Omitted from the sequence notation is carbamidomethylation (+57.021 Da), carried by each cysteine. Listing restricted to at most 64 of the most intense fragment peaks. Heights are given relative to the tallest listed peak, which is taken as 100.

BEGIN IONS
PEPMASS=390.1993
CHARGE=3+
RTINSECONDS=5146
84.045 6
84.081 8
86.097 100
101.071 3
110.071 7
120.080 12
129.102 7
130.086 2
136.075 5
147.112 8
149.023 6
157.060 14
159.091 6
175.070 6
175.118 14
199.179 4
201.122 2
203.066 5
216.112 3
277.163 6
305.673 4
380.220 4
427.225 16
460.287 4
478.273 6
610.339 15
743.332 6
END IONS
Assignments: 84.05 is immonium Q-NH3 | 86.10 is immonium L/I | 101.07 is immonium Q | 110.07 is immonium H | 159.09 is immonium W | 175.07 is a2 | 175.12 is y1 | 203.07 is b2 | 277.16 is y4(2+) | 305.67 is y5(2+) | 427.23 is y7(2+) | 610.34 is y5
Suggested sequence: SDIGWGHQIR
Match probability: 99%
Other possibilities: none
Chemical formula: C51H77N17O15
Calculated monoisotopic mass: 1167.5785 Da
Mass error: -2.1 ppm
Organism: Pseudomonas putida
Measured neutral mass: 1167.576 Da
Order not shown by the fragments: S1-D2, G4-W5, H7-I9

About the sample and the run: The sample was taken from Pseudomonas putida KT2440. Sample conditions: strain: PaW85 (KT2440 isogenic); material: whole cells; genotype: wild type; medium: M9 glucose + casamino acids; time: mid-log phase. Digestion enzyme: trypsin. MS/MS acquired on LTQ Orbitrap XL.